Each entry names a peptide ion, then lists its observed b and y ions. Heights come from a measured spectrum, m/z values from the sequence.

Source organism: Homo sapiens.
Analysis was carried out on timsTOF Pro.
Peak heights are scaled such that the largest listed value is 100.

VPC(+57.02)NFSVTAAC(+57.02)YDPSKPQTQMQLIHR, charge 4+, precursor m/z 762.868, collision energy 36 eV
<pre>
| 312.178 | 40 | [y2]
| 399.226 | 37 | [y6^2+]
| 425.262 | 58 | [y3]
| 471.202 | 23 | [b4]
| 618.270 | 35 | [b5]
| 626.335 | 46 | [y10^2+]
| 666.405 | 32 | [y5]
| 690.382 | 30 | [y11^2+]
| 705.302 | 43 | [b6]
| 733.898 | 42 | [y12^2+]
| 782.425 | 54 | [y13^2+]
| 797.445 | 50 | [y6]
| 804.371 | 7 | [b7]
| 839.938 | 100 | [y14^2+]
| 905.419 | 19 | [b8]
| 921.470 | 47 | [y15^2+]
| 925.504 | 26 | [y7]
| 976.456 | 36 | [b9]
| 1001.485 | 76 | [y16^2+]
| 1026.551 | 28 | [y8]
| 1047.493 | 24 | [b10]
| 1072.522 | 26 | [y18^2+]
| 1154.610 | 23 | [y9]
| 1251.663 | 35 | [y10]
</pre>

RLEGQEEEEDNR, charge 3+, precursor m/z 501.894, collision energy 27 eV
<pre>
| 289.162 | 59 | [y2]
| 399.235 | 92 | [b3]
| 404.189 | 49 | [y3]
| 456.257 | 51 | [b4]
| 533.231 | 38 | [y4]
| 584.315 | 44 | [b5]
| 662.274 | 49 | [y5]
| 713.358 | 48 | [b6]
| 791.317 | 58 | [y6]
| 842.400 | 66 | [b7]
| 920.359 | 100 | [y7]
| 971.443 | 35 | [b8]
| 1105.439 | 33 | [y9]
</pre>

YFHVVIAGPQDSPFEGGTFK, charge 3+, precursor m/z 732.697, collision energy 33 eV
<pre>
| 255.140 | 16 | [y5^2+]
| 294.181 | 7 | [y2]
| 380.213 | 8 | [b6^2+]
| 395.229 | 11 | [y3]
| 441.721 | 27 | [y8^2+]
| 444.242 | 11 | [b8^2+]
| 448.198 | 18 | [b3]
| 452.250 | 7 | [y4]
| 485.237 | 13 | [y9^2+]
| 492.769 | 6 | [b9^2+]
| 509.272 | 23 | [y5]
| 547.266 | 39 | [b4]
| 556.798 | 15 | [b10^2+]
| 606.780 | 6 | [y11^2+]
| 614.311 | 28 | [b11^2+]
| 638.314 | 26 | [y6]
| 646.335 | 26 | [b5]
| 655.307 | 45 | [y12^2+]
| 657.828 | 15 | [b12^2+]
| 683.817 | 32 | [y13^2+]
| 706.354 | 9 | [b13^2+]
| 719.336 | 5 | [y14^2+]
| 759.419 | 34 | [b6]
| 775.878 | 6 | [y15^2+]
| 785.383 | 31 | [y7]
| 825.412 | 5 | [y16^2+]
| 830.456 | 41 | [b7]
| 844.409 | 6 | [b15^2+]
| 872.920 | 2 | [b16^2+]
| 874.946 | 5 | [y17^2+]
| 882.436 | 100 | [y8]
| 887.477 | 45 | [b8]
| 943.476 | 4 | [y18^2+]
| 969.468 | 35 | [y9]
| 984.530 | 3 | [b9]
| 1025.489 | 4 | [b19^2+]
| 1084.495 | 36 | [y10]
| 1112.589 | 6 | [b10]
| 1212.553 | 9 | [y11]
| 1227.616 | 4 | [b11]
| 1314.648 | 5 | [b12]
| 1366.627 | 2 | [y13]
| 1437.664 | 1 | [y14]
</pre>

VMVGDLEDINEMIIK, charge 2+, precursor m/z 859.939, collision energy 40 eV
<pre>
| 231.116 | 49 | [b2]
| 330.185 | 39 | [b3]
| 387.206 | 64 | [b4]
| 502.233 | 100 | [b5]
| 504.321 | 52 | [y4]
| 615.317 | 31 | [b6]
| 633.364 | 20 | [y5]
| 744.360 | 48 | [b7]
| 747.407 | 62 | [y6]
| 859.387 | 37 | [b8]
| 860.491 | 56 | [y7]
| 975.518 | 40 | [y8]
| 1104.561 | 61 | [y9]
| 1215.556 | 32 | [b11]
| 1217.645 | 46 | [y10]
| 1332.672 | 62 | [y11]
| 1389.693 | 31 | [y12]
| 1488.761 | 35 | [y13]
</pre>

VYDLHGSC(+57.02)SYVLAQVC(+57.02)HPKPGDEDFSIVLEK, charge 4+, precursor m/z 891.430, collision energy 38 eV
<pre>
| 263.139 | 12 | [b2]
| 276.155 | 26 | [y2]
| 378.166 | 37 | [b3]
| 389.239 | 15 | [y3]
| 466.700 | 32 | [b8^2+]
| 488.308 | 30 | [y4]
| 491.250 | 10 | [b4]
| 510.216 | 69 | [b9^2+]
| 591.748 | 88 | [b10^2+]
| 601.392 | 13 | [y5]
| 628.309 | 48 | [b5]
| 641.282 | 27 | [b11^2+]
| 674.835 | 21 | [y12^2+]
| 685.330 | 34 | [b6]
| 688.424 | 26 | [y6]
| 697.824 | 38 | [b12^2+]
| 733.343 | 46 | [b13^2+]
| 738.883 | 15 | [y13^2+]
| 772.362 | 32 | [b7]
| 787.409 | 66 | [y14^2+]
| 797.372 | 17 | [b14^2+]
| 835.492 | 33 | [y7]
| 846.906 | 4 | [b15^2+]
| 855.938 | 52 | [y15^2+]
| 926.921 | 17 | [b16^2+]
| 932.393 | 24 | [b8]
| 935.954 | 52 | [y16^2+]
| 950.519 | 21 | [y8]
| 985.488 | 45 | [y17^2+]
| 995.451 | 10 | [b17^2+]
| 1019.425 | 71 | [b9]
| 1049.517 | 100 | [y18^2+]
| 1079.562 | 27 | [y9]
| 1085.036 | 88 | [y19^2+]
| 1108.025 | 14 | [b19^2+]
| 1141.578 | 60 | [y20^2+]
| 1156.551 | 19 | [b20^2+]
| 1182.488 | 54 | [b10]
| 1191.112 | 26 | [y21^2+]
| 1242.575 | 21 | [b22^2+]
| 1251.610 | 16 | [y11]
| 1272.644 | 17 | [y22^2+]
| 1281.557 | 37 | [b11]
| 1316.160 | 10 | [y23^2+]
| 1348.663 | 21 | [y12]
| 1394.641 | 6 | [b12]
| 1396.175 | 23 | [y24^2+]
| 1465.678 | 11 | [b13]
| 1468.202 | 13 | [y26^2+]
| 1476.758 | 2 | [y13]
| 1481.660 | 12 | [b26^2+]
| 1538.202 | 8 | [b27^2+]
| 1573.811 | 20 | [y14]
| 1593.737 | 9 | [b14]
</pre>

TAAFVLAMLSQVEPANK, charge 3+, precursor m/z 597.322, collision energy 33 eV
<pre>
| 429.246 | 80 | [y4]
| 558.790 | 33 | [y10^2+]
| 603.350 | 63 | [b6]
| 657.357 | 100 | [y6]
| 674.387 | 54 | [b7]
| 700.384 | 88 | [y13^2+]
| 785.415 | 78 | [y7]
| 805.428 | 65 | [b8]
| 872.447 | 87 | [y8]
| 985.531 | 9 | [y9]
</pre>

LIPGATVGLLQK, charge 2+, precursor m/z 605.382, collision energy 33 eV
<pre>
| 657.429 | 40 | [y6]
| 709.424 | 45 | [b8]
| 829.514 | 41 | [y8]
| 886.536 | 52 | [y9]
| 983.588 | 100 | [y10]
</pre>

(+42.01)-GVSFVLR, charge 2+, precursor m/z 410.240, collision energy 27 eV
<pre>
| 288.203 | 19 | [y2]
| 387.271 | 40 | [y3]
| 534.340 | 100 | [y4]
| 621.372 | 31 | [y5]
| 720.440 | 23 | [y6]
</pre>

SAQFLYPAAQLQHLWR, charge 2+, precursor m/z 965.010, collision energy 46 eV
<pre>
| 287.135 | 46 | [b3]
| 434.203 | 46 | [b4]
| 547.287 | 46 | [b5]
| 710.351 | 54 | [b6]
| 739.400 | 40 | [y5]
| 852.484 | 24 | [y6]
| 1219.669 | 100 | [y10]
</pre>

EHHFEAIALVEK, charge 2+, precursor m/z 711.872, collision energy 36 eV
<pre>
| 267.109 | 100 | [b2]
| 276.155 | 17 | [y2]
| 375.224 | 42 | [y3]
| 404.168 | 67 | [b3]
| 488.308 | 53 | [y4]
| 551.236 | 5 | [b4]
| 559.345 | 77 | [y5]
| 672.429 | 40 | [y6]
| 680.279 | 53 | [b5]
| 743.466 | 26 | [y7]
| 751.316 | 36 | [b6]
| 864.400 | 60 | [b7]
| 872.509 | 38 | [y8]
| 935.437 | 87 | [b8]
| 1019.577 | 73 | [y9]
| 1048.521 | 14 | [b9]
| 1147.589 | 65 | [b10]
| 1156.636 | 35 | [y10]
| 1276.632 | 29 | [b11]
</pre>

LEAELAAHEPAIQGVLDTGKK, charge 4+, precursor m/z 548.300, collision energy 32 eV
<pre>
| 332.229 | 75 | [y3]
| 433.277 | 100 | [y4]
| 482.740 | 83 | [b9^2+]
| 531.267 | 68 | [b10^2+]
| 548.304 | 56 | [y5]
| 556.298 | 82 | [b5]
| 565.332 | 74 | [y11^2+]
| 661.388 | 91 | [y6]
| 760.456 | 74 | [y7]
| 817.478 | 71 | [y8]
| 817.947 | 85 | [y16^2+]
| 835.431 | 59 | [b8]
| 945.536 | 51 | [y9]
| 964.473 | 55 | [b9]
| 1058.620 | 9 | [y10]
| 1132.563 | 16 | [b11]
</pre>

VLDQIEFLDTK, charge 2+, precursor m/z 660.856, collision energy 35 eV
<pre>
| 248.160 | 37 | [y2]
| 476.271 | 43 | [y4]
| 569.329 | 52 | [b5]
| 623.340 | 55 | [y5]
| 698.372 | 100 | [b6]
| 752.383 | 86 | [y6]
| 845.440 | 68 | [b7]
| 1073.551 | 48 | [b9]
| 1174.599 | 42 | [b10]
</pre>